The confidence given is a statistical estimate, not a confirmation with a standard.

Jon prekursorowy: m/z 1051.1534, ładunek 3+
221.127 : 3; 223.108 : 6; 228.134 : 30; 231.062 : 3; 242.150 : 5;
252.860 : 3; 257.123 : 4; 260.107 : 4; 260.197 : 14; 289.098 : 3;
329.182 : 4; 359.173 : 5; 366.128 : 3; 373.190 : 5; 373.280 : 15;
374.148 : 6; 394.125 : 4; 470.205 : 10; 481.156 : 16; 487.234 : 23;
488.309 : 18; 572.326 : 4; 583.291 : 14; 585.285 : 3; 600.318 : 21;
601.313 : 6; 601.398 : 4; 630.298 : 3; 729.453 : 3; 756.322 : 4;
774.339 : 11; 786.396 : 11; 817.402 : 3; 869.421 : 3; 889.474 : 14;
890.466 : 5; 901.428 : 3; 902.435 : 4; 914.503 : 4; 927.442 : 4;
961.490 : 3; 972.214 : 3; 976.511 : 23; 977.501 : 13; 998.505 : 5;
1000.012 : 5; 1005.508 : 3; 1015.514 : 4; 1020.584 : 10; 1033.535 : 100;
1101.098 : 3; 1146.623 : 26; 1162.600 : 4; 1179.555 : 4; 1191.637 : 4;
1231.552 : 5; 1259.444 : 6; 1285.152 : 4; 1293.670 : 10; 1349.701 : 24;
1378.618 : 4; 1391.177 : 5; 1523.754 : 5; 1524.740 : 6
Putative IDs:
  LNMQIWDNDTFSYDDFLGSC[Carbamidomethyl]QLDLIK [confident]
Mods: carbamidomethylation on C20
Molecular formula: C140H207N33O46S2
Calculated mass: 3150.4314 Da
Bonds covered: 19 of 25
Protein's organism: Nematostella vectensis
Peak annotations: 228.134 is b2; 231.062 is internal DD; 242.150 is internal QI; 260.107 is internal MQ; 260.197 is y2; 289.098 is internal C[Carbamidomethyl]Q; 359.173 is b3; 366.128 is internal SYD; 373.190 is internal MQI; 373.280 is y3; 374.148 is internal NMQ; 394.125 is internal YDD; 470.205 is b4-NH3; 481.156 is internal SYDD; 487.234 is b4; 488.309 is y4; 572.326 is a5; 583.291 is b5-NH3; 600.318 is b5; 601.398 is y5; 729.453 is y6; 786.396 is b6; 889.474 is y7; 901.428 is b7; 902.435 is b7 isotope; 976.511 is y8; 1015.514 is y9-H2O; 1033.535 is y9; 1146.623 is y10; 1231.552 is b10; 1293.670 is y11; 1378.618 is b11; 1523.754 is y13

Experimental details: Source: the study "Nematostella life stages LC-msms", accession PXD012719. Organism(s): Nematostella vectensis. Proteins were digested with trypsin. Spectra were recorded on Q Exactive using HCD fragmentation.